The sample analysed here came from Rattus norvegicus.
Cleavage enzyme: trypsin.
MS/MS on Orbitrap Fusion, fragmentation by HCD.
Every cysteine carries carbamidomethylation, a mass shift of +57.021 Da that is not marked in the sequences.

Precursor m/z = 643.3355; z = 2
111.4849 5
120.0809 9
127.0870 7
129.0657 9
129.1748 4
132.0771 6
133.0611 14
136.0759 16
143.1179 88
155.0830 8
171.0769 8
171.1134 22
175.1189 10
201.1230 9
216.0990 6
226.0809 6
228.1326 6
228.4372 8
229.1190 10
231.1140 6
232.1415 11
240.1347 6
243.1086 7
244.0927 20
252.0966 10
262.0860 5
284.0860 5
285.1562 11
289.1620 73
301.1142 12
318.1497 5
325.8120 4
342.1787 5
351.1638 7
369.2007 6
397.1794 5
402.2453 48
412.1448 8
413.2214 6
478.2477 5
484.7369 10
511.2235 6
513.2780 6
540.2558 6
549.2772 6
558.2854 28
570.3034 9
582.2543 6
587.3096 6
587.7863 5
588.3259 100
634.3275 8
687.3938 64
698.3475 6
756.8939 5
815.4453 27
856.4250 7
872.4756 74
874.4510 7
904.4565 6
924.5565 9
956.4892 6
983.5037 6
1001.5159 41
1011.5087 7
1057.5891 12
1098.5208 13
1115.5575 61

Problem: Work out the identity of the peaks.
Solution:
m/z 175.1189: y1 +R
m/z 232.1415: y2 +G
m/z 289.1620: y3 +G
m/z 402.2453: y4 +I
m/z 588.3259: y5 +W
m/z 687.3938: y6 +V
m/z 815.4453: y7 +Q
m/z 872.4756: y8 +G
m/z 1001.5159: y9 +Q[Deamidated]
m/z 1115.5575: y10 +N
m/z 558.2854: y10++
m/z 171.1134: b2 +GI
m/z 285.1562: b3 +N
m/z 698.3475: b7
m/z 582.2543: b6-NH3
m/z 143.1179: a2
m/z 634.3275: precursor-H2O++
m/z 216.0990: int. NQ[Deamidated]-CO
m/z 228.1326: int. IN
m/z 244.0927: int. NQ[Deamidated]
m/z 301.1142: int. NQ[Deamidated]G

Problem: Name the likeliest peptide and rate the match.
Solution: GINQ[Deamidated]GQVWIGGR
Reliability: very strong, 98%
Close rivals: none close

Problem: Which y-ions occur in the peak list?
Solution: y1, y2, y3, y4, y5, y6, y7, y8, y9 and y10.

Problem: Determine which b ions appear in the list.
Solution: b2, b3 and b7.

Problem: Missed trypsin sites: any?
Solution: None present.